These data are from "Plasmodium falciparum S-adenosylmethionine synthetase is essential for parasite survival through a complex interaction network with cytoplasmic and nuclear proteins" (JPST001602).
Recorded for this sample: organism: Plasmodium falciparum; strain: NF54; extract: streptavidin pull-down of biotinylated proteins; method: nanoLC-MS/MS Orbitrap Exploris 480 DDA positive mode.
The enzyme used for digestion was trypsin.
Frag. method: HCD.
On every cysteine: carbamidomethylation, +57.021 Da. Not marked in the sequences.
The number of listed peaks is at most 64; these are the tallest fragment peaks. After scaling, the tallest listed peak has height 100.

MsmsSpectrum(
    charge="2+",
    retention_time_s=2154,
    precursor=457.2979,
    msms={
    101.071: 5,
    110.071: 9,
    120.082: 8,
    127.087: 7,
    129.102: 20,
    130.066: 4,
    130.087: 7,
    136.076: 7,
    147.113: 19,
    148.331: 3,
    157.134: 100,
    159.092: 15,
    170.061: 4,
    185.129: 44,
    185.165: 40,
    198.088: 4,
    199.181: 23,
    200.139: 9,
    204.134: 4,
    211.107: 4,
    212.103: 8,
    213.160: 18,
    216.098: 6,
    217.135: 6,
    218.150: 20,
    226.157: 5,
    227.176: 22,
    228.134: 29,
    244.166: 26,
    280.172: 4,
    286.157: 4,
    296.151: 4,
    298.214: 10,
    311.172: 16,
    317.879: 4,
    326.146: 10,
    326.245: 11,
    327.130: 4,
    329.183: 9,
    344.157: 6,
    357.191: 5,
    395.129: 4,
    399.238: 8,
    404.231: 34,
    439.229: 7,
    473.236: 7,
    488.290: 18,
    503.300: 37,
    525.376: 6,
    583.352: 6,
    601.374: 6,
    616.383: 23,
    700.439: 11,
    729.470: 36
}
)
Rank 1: ALLIVWAK
Certainty: 99%
Calculated monoisotopic mass: 912.5797 Da; Precursor error: +1.7 ppm; Intensity explained: 66%; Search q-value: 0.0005; Neutral mass: 912.581 Da
Explained peaks: {"147.11": "y_1", "218.15": "y_2", "404.23": "y_3", "503.30": "y_4", "616.38": "y_5", "729.47": "y_6", "185.13": "b_2", "298.21": "b_3", "129.10": "y_1-18", "130.09": "y_1-17", "200.14": "y_2-18", "157.13": "a_2", "185.17": "int(IV-28)", "199.18": "int(LL-28)", "213.16": "int(IV)", "227.18": "int(LL)", "286.16": "int(VW)", "326.25": "int(LIV)", "357.19": "int(VWA)", "399.24": "int(IVW)", "159.09": "immonium W"}